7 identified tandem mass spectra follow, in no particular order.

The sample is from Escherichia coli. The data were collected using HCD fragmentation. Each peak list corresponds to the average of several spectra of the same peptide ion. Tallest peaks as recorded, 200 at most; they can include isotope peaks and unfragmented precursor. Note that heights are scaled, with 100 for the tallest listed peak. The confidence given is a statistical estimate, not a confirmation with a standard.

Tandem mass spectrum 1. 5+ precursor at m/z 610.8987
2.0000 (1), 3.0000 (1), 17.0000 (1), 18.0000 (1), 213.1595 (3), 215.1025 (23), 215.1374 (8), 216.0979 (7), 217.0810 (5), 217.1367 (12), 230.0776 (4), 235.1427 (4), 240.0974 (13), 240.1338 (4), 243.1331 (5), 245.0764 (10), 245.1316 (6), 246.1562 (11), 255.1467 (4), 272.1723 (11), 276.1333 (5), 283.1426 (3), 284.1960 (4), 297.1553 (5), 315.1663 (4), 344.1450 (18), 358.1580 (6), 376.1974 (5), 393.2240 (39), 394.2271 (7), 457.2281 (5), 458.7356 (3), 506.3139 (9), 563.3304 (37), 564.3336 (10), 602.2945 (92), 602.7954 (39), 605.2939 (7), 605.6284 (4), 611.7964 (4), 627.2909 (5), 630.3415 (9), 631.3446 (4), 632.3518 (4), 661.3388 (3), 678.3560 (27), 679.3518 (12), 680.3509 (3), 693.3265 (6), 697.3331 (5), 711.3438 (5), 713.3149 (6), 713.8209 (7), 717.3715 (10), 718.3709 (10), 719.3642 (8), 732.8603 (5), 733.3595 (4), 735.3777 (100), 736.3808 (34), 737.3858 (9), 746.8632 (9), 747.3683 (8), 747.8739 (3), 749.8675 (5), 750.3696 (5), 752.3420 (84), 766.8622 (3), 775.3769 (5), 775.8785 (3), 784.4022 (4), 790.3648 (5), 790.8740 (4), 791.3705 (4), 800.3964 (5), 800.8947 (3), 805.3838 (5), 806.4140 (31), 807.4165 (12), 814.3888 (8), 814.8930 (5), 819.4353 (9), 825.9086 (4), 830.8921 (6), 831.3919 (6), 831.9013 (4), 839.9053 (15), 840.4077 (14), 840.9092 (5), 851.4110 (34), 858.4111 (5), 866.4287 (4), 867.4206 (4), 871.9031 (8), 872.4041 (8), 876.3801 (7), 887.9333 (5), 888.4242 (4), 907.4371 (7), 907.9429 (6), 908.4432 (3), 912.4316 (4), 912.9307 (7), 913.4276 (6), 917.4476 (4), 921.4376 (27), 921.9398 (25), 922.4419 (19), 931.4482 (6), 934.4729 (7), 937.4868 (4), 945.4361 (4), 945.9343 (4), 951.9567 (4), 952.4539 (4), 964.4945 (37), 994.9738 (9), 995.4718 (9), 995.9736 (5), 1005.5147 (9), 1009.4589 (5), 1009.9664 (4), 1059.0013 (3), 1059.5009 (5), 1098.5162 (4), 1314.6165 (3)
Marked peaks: 215.1025 -> b2 | 215.1374 -> EI-CO internal | 217.0810 -> TD internal | 230.0776 -> GN[Deamidated]G internal | 243.1331 -> EI internal | 245.0764 -> DE internal | 246.1562 -> y2 | 276.1333 -> FQ internal | 344.1450 -> b3 | 358.1580 -> DEI internal | 376.1974 -> y3-NH3 | 393.2240 -> y3 | 394.2271 -> y3 isotope | 457.2281 -> b4 | 563.3304 -> y5 | 564.3336 -> y5 isotope | 678.3560 -> y6 | 679.3518 -> y6 isotope | 680.3509 -> y6 2nd isotope | 711.3438 -> b13++ | 735.3777 -> y7 | 736.3808 -> y7 isotope | 737.3858 -> y7 2nd isotope | 746.8632 -> b14++ | 747.3683 -> b14++ isotope | 747.8739 -> b14++ 2nd isotope | 806.4140 -> y8 | 807.4165 -> y8 isotope | 839.9053 -> b15++ | 840.4077 -> b15++ isotope | 840.9092 -> b15++ 2nd isotope | 912.4316 -> b16-H2O++ | 912.9307 -> b16-NH3++ | 913.4276 -> b16-NH3++ isotope | 917.4476 -> y9-NH3 | 921.4376 -> b16++ | 921.9398 -> b16++ isotope | 922.4419 -> b16++ 2nd isotope | 934.4729 -> y9 | 994.9738 -> b17++ | 995.4718 -> b17++ isotope | 995.9736 -> b17++ 2nd isotope | 1059.0013 -> b18++ | 1059.5009 -> b18++ isotope
Interpretation: VDEIATDVDKTPHAWYFQQAGN[Deamidated]GIFAR
Assignment confidence: 99%
Chemical formula: C138H200N36O43 | From protein: Aspartate carbamoyltransferase catalytic subunit (pyrB, P0A786) | Residues: 271-297 | Taxon: Escherichia coli | Order not fixed by the main ion series: V1-D2, A5-H13, G23-I24, A26-R27

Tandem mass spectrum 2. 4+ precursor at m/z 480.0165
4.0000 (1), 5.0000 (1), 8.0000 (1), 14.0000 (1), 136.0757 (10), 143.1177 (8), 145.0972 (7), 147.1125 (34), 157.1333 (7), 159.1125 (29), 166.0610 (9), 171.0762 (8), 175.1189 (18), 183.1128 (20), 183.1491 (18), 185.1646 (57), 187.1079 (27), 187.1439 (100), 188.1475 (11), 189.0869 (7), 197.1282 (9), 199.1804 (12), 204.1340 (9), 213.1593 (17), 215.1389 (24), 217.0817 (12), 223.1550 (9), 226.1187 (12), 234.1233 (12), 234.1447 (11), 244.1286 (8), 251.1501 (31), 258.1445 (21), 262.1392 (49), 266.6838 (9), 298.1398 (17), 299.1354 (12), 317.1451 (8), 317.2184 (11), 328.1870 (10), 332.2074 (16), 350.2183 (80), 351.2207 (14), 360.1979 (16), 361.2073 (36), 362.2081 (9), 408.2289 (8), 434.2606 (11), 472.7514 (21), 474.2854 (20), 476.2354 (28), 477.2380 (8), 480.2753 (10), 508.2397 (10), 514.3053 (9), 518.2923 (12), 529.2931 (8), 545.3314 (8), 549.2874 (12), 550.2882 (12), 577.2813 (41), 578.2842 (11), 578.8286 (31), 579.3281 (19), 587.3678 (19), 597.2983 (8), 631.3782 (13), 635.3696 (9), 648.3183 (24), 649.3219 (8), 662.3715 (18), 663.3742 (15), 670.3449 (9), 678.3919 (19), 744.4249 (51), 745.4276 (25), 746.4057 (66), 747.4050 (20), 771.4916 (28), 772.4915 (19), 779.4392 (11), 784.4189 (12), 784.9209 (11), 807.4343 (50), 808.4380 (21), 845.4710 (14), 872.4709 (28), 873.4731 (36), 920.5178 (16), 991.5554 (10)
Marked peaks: 147.1125 -> y1 | 185.1646 -> a2 | 213.1593 -> b2 | 244.1286 -> y2-H2O | 262.1392 -> y2 | 332.2074 -> b3-H2O | 350.2183 -> b3 | 351.2207 -> b3 isotope | 361.2073 -> y3 | 362.2081 -> y3 isotope | 476.2354 -> y4 | 477.2380 -> y4 isotope | 514.3053 -> b9++ | 577.2813 -> y5 | 578.2842 -> y5 isotope | 578.8286 -> b10++ | 579.3281 -> b10++ isotope | 597.2983 -> PRVDE internal | 635.3696 -> b11++ | 648.3183 -> y6 | 649.3219 -> y6 isotope | 662.3715 -> b12-NH3++ | 670.3449 -> y12-H2O++ | 678.3919 -> PLPRVD internal | 784.4189 -> y14++ | 784.9209 -> y14++ isotope
Interpretation: VLHPLPRVDEIATDVDK
Assignment confidence: 99%
Chemical formula: C85H141N23O27 | From protein: Aspartate carbamoyltransferase catalytic subunit (pyrB, P0A786) | Residues: 264-280 | Taxon: Escherichia coli | Order not fixed by the main ion series: V1-L2, P4-D9

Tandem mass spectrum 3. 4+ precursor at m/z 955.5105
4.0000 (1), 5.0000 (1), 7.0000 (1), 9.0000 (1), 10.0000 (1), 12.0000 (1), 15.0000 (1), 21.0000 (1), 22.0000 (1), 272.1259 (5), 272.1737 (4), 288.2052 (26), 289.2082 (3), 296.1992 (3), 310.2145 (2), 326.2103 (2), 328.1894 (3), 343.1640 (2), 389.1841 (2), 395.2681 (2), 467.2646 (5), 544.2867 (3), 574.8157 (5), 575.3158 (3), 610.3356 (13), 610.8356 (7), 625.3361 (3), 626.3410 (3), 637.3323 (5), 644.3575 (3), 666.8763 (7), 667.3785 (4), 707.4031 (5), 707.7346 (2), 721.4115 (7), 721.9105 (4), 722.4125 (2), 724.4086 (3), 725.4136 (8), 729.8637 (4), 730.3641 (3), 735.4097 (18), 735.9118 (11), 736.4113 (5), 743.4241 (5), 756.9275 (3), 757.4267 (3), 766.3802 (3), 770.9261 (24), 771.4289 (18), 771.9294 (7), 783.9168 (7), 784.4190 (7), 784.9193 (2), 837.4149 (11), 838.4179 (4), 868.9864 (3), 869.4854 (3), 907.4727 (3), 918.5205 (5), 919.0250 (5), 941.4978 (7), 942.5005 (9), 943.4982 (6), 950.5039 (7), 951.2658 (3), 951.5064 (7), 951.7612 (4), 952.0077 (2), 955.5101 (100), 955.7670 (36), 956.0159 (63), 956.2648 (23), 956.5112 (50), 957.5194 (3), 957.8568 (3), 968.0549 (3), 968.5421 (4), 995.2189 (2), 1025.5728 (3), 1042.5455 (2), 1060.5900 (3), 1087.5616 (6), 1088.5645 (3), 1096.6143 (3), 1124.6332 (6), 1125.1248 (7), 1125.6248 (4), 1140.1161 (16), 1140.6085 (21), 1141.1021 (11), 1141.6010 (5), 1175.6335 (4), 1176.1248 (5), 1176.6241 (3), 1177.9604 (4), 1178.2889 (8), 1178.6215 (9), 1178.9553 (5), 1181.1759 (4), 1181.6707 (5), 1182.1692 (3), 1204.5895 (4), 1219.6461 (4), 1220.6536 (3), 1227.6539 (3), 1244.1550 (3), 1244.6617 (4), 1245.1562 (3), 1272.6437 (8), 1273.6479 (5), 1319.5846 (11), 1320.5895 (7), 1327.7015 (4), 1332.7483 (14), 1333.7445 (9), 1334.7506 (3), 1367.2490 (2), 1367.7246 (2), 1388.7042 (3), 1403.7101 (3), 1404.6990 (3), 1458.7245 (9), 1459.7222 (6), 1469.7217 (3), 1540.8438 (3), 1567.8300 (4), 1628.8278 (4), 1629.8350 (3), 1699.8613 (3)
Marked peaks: 288.2052 -> y2 | 289.2082 -> y2 isotope | 296.1992 -> PVV internal | 395.2681 -> PVVV internal | 544.2867 -> y9++ | 574.8157 -> b10++ | 575.3158 -> b10++ isotope | 610.3356 -> b11++ | 610.8356 -> b11++ isotope | 637.3323 -> y5 | 666.8763 -> b12++ | 667.3785 -> b12++ isotope | 707.4031 -> b20+++ | 707.7346 -> b20+++ isotope | 721.4115 -> b6 | 722.4125 -> b6 isotope | 729.8637 -> y12++ | 730.3641 -> y12++ isotope | 735.4097 -> b13++ | 735.9118 -> b13++ isotope | 736.4113 -> b13++ 2nd isotope | 766.3802 -> y6 | 770.9261 -> b14++ | 771.4289 -> b14++ isotope | 771.9294 -> b14++ 2nd isotope | 837.4149 -> y7 | 838.4179 -> y7 isotope | 868.9864 -> b16++ | 869.4854 -> b16++ isotope | 907.4727 -> b8 | 918.5205 -> b17++ | 919.0250 -> b17++ isotope | 950.5039 -> y8 | 951.2658 -> prec-NH3++++ | 951.5064 -> prec-NH3++++ isotope | 951.7612 -> prec-NH3++++ 2nd isotope | 952.0077 -> prec-NH3++++ 3rd isotope | 955.5101 -> prec++++ | 955.7670 -> prec++++ isotope | 956.0159 -> prec++++ 2nd isotope | 956.2648 -> prec++++ 3rd isotope | 968.0549 -> b18++ | 968.5421 -> b18++ isotope | 1060.5900 -> b20++ | 1087.5616 -> y9 | 1088.5645 -> y9 isotope | 1124.6332 -> b22++ | 1125.1248 -> b22++ isotope | 1125.6248 -> b22++ 2nd isotope | 1140.1161 -> y21++ | 1140.6085 -> y21++ isotope | 1141.1021 -> y21++ 2nd isotope | 1141.6010 -> y21++ 3rd isotope | 1175.6335 -> y22++ | 1176.1248 -> y22++ isotope | 1176.6241 -> y22++ 2nd isotope | 1177.9604 -> b33+++ | 1178.2889 -> b33+++ isotope | 1178.6215 -> b33+++ 2nd isotope | 1178.9553 -> b33+++ 3rd isotope | 1181.1759 -> b23++ | 1181.6707 -> b23++ isotope | 1182.1692 -> b23++ 2nd isotope | 1244.1550 -> y23++ | 1244.6617 -> y23++ isotope | 1245.1562 -> y23++ 2nd isotope | 1272.6437 -> y11 | 1273.6479 -> y11 isotope | 1327.7015 -> y25-NH3++ | 1332.7483 -> b12 | 1333.7445 -> b12 isotope | 1334.7506 -> b12 2nd isotope | 1458.7245 -> y12 | 1459.7222 -> y12 isotope | 1540.8438 -> b14 | 1628.8278 -> y14 | 1629.8350 -> y14 isotope | 1699.8613 -> y15
Interpretation: VRNHLTGEIQALHAPVVVNAAGIWGQHIAEYADLR
Assignment confidence: 99%
Chemical formula: C171H268N52O48 | Order not fixed by the main ion series: V1-T6, G7-E8, I9-Q10, P15-V16, N19-A20, G25-Q26, Y31-D33, L34-R35

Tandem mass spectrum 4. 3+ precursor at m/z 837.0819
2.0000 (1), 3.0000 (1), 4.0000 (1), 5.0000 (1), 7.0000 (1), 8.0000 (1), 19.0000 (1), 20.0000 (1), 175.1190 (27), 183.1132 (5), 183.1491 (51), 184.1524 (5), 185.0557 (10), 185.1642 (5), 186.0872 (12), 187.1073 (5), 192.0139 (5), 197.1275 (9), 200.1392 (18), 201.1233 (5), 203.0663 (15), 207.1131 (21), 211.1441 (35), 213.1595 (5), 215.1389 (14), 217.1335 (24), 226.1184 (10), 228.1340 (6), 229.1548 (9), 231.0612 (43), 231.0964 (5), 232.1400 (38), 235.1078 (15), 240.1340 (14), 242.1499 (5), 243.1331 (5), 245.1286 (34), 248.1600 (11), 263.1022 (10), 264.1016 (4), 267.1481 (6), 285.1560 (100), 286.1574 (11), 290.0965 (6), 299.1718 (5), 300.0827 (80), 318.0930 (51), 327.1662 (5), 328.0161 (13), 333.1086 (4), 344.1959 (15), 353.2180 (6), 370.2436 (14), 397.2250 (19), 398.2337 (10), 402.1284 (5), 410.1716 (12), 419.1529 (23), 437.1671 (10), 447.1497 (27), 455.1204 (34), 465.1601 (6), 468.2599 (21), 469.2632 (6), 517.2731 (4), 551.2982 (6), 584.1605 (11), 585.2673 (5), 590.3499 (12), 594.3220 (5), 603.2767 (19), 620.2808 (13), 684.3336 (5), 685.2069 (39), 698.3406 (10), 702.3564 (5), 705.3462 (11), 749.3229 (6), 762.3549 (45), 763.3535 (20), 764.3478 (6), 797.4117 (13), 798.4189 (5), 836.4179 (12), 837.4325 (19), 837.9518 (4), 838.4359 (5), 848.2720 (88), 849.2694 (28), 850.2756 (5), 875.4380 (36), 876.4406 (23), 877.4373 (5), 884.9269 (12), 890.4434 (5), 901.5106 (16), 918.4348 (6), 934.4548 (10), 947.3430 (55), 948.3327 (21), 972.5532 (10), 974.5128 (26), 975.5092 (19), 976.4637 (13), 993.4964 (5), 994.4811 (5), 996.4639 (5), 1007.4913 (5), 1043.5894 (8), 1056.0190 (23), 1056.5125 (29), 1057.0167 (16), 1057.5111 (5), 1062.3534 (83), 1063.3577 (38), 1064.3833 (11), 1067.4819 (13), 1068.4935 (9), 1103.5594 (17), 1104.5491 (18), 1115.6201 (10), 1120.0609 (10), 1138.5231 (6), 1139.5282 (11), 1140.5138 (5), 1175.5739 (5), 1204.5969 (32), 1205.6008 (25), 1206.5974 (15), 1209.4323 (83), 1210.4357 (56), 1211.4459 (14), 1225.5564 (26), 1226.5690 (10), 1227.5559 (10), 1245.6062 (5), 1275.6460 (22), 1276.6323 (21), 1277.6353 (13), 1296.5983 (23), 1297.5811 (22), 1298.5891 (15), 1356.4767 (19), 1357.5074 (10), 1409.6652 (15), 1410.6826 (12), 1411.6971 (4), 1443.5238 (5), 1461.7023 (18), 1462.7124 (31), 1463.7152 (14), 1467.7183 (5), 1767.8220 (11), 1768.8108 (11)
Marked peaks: 248.1600 -> y2 | 344.1959 -> y6-H2O++ | 590.3499 -> y5 | 705.3462 -> y13++ | 996.4639 -> y8 | 1007.4913 -> y19++ | 1056.0190 -> y20++ | 1056.5125 -> y20++ isotope | 1057.0167 -> y20++ 2nd isotope | 1057.5111 -> y20++ 3rd isotope | 1067.4819 -> y9 | 1068.4935 -> y9 isotope | 1103.5594 -> y21-H2O++ | 1138.5231 -> y10 | 1225.5564 -> y11 | 1226.5690 -> y11 isotope | 1227.5559 -> y11 2nd isotope | 1296.5983 -> y12 | 1297.5811 -> y12 isotope | 1298.5891 -> y12 2nd isotope | 1409.6652 -> y13 | 1410.6826 -> y13 isotope | 1411.6971 -> y13 2nd isotope | 1767.8220 -> y17 | 1768.8108 -> y17 isotope
Interpretation: VAN[Deamidated]LPFVGSDVLASAAC[Carbamidomethyl]MDKDVTK
Assignment confidence: 90%
Chemical formula: C108H177N27O37S2 | From protein: D-alanine--D-alanine ligase A (ddlA, P0A6J8) | Residues: 122-145 | Taxon: Escherichia coli | Order not fixed by the main ion series: V1-L4, F6-V7, G8-V11, C17-D19, K20-V22, T23-K24

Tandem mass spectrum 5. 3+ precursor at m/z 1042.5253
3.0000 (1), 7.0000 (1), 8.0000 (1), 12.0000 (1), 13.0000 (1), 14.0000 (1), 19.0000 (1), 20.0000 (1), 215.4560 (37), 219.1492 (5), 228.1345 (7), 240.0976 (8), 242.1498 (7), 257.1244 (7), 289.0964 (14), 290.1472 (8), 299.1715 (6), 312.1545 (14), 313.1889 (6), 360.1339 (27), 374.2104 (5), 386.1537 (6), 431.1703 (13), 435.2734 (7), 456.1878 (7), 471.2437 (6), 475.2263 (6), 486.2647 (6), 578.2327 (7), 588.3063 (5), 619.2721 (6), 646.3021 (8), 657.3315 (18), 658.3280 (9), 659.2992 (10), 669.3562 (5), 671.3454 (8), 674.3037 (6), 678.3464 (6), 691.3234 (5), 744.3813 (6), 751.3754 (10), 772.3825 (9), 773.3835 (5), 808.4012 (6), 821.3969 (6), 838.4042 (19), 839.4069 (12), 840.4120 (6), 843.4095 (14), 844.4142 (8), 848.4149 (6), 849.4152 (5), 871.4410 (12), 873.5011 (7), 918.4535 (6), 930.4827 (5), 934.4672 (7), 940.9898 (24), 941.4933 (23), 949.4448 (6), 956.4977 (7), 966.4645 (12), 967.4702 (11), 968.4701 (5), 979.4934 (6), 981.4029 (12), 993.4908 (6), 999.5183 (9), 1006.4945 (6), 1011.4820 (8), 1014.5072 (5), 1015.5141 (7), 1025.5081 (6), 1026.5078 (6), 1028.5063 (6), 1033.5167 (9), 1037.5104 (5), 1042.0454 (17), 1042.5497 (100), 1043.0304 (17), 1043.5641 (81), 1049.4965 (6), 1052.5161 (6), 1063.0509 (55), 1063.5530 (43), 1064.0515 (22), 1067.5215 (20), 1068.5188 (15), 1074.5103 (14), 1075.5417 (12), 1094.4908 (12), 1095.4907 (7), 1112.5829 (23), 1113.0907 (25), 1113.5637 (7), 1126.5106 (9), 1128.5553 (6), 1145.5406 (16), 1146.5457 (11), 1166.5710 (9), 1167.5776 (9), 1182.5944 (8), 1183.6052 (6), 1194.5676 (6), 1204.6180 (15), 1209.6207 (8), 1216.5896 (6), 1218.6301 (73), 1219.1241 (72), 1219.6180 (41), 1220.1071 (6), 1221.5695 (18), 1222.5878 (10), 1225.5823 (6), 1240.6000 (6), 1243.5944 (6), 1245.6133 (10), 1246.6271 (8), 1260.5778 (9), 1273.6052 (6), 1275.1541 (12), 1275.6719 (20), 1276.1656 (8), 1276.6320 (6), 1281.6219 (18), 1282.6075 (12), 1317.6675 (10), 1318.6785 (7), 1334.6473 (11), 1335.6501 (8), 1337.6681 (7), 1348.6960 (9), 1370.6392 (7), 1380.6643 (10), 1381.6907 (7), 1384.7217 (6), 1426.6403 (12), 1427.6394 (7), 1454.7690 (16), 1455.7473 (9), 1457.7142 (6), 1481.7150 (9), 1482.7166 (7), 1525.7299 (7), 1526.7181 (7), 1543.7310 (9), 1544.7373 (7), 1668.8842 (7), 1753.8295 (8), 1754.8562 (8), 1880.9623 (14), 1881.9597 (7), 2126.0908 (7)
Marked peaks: 475.2263 -> b4 | 657.3315 -> y6 | 658.3280 -> y6 isotope | 671.3454 -> b6 | 838.4042 -> y15++ | 843.4095 -> y7 | 844.4142 -> y7 isotope | 956.4977 -> y8 | 1028.5063 -> y19-H2O++ | 1037.5104 -> y19++ | 1052.5161 -> b11 | 1128.5553 -> y10 | 1225.5823 -> y11-H2O | 1243.5944 -> y11 | 1317.6675 -> y26-NH3++ | 1337.6681 -> b14 | 1381.6907 -> y27-H2O++ | 1457.7142 -> y13 | 1668.8842 -> b17
Interpretation: VM[Oxidation]VEPVGGGPLLDGIAFN[Deamidated]VDTALWPDNGVR
Assignment confidence: 90%
Chemical formula: C140H217N35O44S | From protein: Single-stranded-DNA-specific exonuclease RecJ (recJ, P21893) | Residues: 519-548 | Taxon: Escherichia coli | Order not fixed by the main ion series: V1-E4, P5-V6, G7-L11, L12-G14, A16-F17, N18-V19, T21-A22, P25-R30

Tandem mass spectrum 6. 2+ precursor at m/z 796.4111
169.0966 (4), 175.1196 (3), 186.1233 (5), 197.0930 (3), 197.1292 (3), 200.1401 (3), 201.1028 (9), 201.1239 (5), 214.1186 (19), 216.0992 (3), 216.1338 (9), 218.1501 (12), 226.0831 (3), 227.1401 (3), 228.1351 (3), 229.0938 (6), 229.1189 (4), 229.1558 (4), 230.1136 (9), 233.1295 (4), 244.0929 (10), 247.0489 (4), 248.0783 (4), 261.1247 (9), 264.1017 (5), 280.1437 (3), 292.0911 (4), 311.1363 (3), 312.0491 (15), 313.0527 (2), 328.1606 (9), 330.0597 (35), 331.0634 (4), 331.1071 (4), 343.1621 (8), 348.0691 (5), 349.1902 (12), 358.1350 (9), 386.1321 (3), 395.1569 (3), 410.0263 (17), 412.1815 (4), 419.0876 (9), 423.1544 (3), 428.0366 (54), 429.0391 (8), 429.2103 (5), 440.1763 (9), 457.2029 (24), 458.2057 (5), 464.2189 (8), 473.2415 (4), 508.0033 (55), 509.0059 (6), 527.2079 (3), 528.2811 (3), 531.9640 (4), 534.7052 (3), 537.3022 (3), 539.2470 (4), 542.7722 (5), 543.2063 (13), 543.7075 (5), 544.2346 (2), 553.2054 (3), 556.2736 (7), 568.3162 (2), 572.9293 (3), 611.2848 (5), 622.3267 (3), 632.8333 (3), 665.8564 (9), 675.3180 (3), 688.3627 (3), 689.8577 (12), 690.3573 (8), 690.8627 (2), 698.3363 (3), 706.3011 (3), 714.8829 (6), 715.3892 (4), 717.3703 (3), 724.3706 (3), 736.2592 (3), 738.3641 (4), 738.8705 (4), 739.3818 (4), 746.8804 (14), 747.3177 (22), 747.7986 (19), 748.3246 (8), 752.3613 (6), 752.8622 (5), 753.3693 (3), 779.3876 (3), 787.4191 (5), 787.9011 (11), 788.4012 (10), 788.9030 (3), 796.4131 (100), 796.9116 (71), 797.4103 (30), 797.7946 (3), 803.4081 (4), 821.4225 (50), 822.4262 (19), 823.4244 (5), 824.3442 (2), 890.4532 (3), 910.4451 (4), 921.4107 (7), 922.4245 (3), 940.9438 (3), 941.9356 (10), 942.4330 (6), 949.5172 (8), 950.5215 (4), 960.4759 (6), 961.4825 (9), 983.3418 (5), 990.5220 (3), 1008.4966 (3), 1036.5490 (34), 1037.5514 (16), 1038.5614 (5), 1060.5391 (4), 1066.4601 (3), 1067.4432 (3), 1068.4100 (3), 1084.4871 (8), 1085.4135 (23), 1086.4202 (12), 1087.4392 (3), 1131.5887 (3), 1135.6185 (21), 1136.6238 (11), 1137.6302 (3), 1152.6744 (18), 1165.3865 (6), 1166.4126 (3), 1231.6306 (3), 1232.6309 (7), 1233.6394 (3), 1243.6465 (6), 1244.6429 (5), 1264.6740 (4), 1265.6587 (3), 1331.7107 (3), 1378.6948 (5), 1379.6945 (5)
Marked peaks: 186.1233 -> a2 | 197.0930 -> b2-NH3 | 200.1401 -> y2-H2O | 201.1239 -> y2-NH3 | 214.1186 -> b2 | 218.1501 -> y2 | 311.1363 -> b3-NH3 | 328.1606 -> b3 | 343.1621 -> NEV internal | 349.1902 -> y3 | 358.1350 -> NNE internal | 429.2103 -> a4 | 440.1763 -> b4-NH3 | 457.2029 -> b4 | 458.2057 -> b4 isotope | 464.2189 -> y4 | 473.2415 -> PLFD internal | 528.2811 -> a5 | 539.2470 -> b5-NH3 | 556.2736 -> b5 | 568.3162 -> y10++ | 611.2848 -> y5 | 622.3267 -> b11++ | 632.8333 -> y11++ | 675.3180 -> PLFDMA internal | 689.8577 -> y12++ | 690.3573 -> y12++ isotope | 690.8627 -> y12++ 2nd isotope | 724.3706 -> y6 | 738.3641 -> y13-NH3++ | 738.8705 -> y13-NH3++ isotope | 739.3818 -> y13-NH3++ 2nd isotope | 746.8804 -> y13++ | 787.9011 -> prec-NH3++ | 788.4012 -> prec-NH3++ isotope | 788.9030 -> prec-NH3++ 2nd isotope | 796.4131 -> prec++ | 796.9116 -> prec++ isotope | 797.4103 -> prec++ 2nd isotope | 803.4081 -> y7-H2O | 821.4225 -> y7 | 822.4262 -> y7 isotope | 823.4244 -> y7 2nd isotope | 949.5172 -> y8 | 950.5215 -> y8 isotope | 1036.5490 -> y9 | 1037.5514 -> y9 isotope | 1038.5614 -> y9 2nd isotope | 1135.6185 -> y10 | 1136.6238 -> y10 isotope | 1137.6302 -> y10 2nd isotope | 1264.6740 -> y11 | 1265.6587 -> y11 isotope | 1378.6948 -> y12 | 1379.6945 -> y12 isotope
Interpretation: VNNEVSKPLFDMAK
Assignment confidence: 99%
Chemical formula: C70H114N18O22S | From protein: Protein YdgA (ydgA, P77804) | Residues: 123-136 | Taxon: Escherichia coli | Order not fixed by the main ion series: A13-K14

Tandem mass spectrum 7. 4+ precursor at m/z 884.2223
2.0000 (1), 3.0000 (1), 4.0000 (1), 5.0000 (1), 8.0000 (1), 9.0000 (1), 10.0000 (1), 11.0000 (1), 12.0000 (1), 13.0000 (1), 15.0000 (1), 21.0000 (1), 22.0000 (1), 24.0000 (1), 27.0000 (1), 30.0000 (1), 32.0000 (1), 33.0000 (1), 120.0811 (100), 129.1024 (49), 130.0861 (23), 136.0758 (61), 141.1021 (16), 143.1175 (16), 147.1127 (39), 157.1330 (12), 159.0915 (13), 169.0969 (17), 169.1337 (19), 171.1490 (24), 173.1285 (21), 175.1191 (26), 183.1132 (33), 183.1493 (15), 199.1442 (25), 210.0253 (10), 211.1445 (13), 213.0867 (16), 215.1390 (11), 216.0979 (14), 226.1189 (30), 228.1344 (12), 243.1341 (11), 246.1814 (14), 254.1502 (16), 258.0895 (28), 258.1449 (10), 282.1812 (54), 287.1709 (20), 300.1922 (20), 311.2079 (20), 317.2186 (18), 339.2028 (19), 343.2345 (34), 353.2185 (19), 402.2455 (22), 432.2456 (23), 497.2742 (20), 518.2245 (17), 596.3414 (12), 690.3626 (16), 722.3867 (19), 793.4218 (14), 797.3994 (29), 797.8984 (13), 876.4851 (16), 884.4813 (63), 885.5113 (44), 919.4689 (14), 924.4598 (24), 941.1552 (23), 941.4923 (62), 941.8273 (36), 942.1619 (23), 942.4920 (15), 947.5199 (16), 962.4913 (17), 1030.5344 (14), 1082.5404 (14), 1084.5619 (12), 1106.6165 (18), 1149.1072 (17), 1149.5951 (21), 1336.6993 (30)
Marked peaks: 120.0811 -> imm F | 129.1024 -> y1-H2O | 130.0861 -> y1-NH3 | 147.1127 -> y1 | 173.1285 -> a2 | 183.1132 -> b2-H2O | 216.0979 -> ASG internal | 226.1189 -> PAG internal | 228.1344 -> GLG internal | 246.1814 -> y2 | 254.1502 -> GVP internal | 258.1449 -> VAS internal | 282.1812 -> b3-H2O | 300.1922 -> b3 | 317.2186 -> y3 | 339.2028 -> PAGL internal | 432.2456 -> y4 | 596.3414 -> b7-H2O | 876.4851 -> y8 | 941.1552 -> y27+++ | 941.4923 -> y27+++ isotope | 941.8273 -> y27+++ 2nd isotope | 942.1619 -> y27+++ 3rd isotope | 947.5199 -> y9 | 1149.1072 -> y21++ | 1149.5951 -> y21++ isotope
Interpretation: VTVVASGVPAGLGEPVFDRLDADIAHALMSIN[Deamidated]AVK
Assignment confidence: 90%
Chemical formula: C157H257N41O49S | From protein: Chorismate synthase (aroC, P12008) | Residues: 207-241 | Taxon: Escherichia coli | Order not fixed by the main ion series: V1-V3, V4-V8, P9-E14, P15-H26, L28-I31